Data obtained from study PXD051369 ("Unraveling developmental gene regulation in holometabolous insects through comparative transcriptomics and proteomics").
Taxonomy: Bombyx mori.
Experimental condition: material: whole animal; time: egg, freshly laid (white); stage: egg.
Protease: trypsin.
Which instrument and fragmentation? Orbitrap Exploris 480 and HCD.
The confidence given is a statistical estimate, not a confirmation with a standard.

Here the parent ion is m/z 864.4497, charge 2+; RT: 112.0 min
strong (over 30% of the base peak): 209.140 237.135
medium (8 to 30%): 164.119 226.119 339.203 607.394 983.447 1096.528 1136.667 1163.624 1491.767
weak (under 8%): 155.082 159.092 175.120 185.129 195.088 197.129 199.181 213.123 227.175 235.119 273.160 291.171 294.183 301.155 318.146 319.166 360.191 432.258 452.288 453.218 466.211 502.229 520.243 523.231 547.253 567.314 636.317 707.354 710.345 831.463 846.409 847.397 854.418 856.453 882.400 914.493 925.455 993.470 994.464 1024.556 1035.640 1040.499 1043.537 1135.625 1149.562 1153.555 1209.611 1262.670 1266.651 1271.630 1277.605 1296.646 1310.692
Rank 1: HVPQLIDAFALGHFY
Confidence: confident
Mods: none
Calculated mass: 1726.8831 Da
Mass error: +1.0 ppm
Cleavages seen: 10 of 14
Source protein: TROVE domain-containing protein (A0A8R1WIG7)
Residues: 621-635
Species: Bombyx mori
Residues the ladder does not order: H1-V2, P3-Q4, H13-Y15
Assigned peaks: 466.21 y3+, 523.23 y4+, 636.32 y5+, 707.35 y6+, 854.42 y7+, 925.46 y8+, 1040.50 y9+, 1153.56 y10+, 1266.65 y11+, 1491.77 y13+, 237.14 b2+, 1262.67 b12+, 856.45 b8-H2O+, 209.14 a2+, 185.13 int. AL, 195.09 int. GH, 197.13 int. VP, 199.18 int. LI-CO, 226.12 int. PQ, 227.18 int. LI, 339.20 int. PQL, 452.29 int. PQLI, 567.31 int. PQLID